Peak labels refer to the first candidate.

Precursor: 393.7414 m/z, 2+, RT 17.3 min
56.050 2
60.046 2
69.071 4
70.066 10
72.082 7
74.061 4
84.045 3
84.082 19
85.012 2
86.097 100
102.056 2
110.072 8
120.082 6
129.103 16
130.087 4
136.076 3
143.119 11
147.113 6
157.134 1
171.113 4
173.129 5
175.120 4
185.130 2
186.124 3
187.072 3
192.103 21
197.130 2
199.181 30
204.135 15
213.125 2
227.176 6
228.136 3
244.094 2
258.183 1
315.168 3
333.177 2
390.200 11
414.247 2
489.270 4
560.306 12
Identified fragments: 147.11 is y1, 204.14 is y2, 333.18 is y3, 390.20 is y4, 489.27 is y5, 560.31 is y6, 227.18 is b2, 129.10 is y1-H2O, 130.09 is y1-NH3, 186.12 is y2-H2O, 315.17 is y3-H2O, 199.18 is a2, 143.12 is internal-AV-CO, 157.13 is internal-IA-CO, 171.11 is internal-AV, 185.13 is internal-IA, 187.07 is internal-GE, 228.14 is internal-AVG, 244.09 is internal-GEG, 72.08 is V immonium, 84.05 is E-H2O immonium, 84.08 is K-NH3 immonium, 86.10 is L/I immonium, 102.06 is E immonium
Best match: IIAVGEGK
Assignment confidence: 0.99
Elemental formula: C35H63N9O11; Calculated monoisotopic mass: 785.4647 Da; Bonds covered: 6 of 7; From protein: Co-chaperonin GroES (groES, Q1PY42); Residues: 41-48

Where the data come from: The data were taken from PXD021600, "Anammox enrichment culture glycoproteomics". Species listed for the study: Candidatus Kuenenia stuttgartensis and Candidatus Brocadia sapporoensis. Conditions of this sample: material: enrichment culture biomass. The proteins underwent trypsin digestion. Mass spectrometer Q Exactive, fragmentation HCD.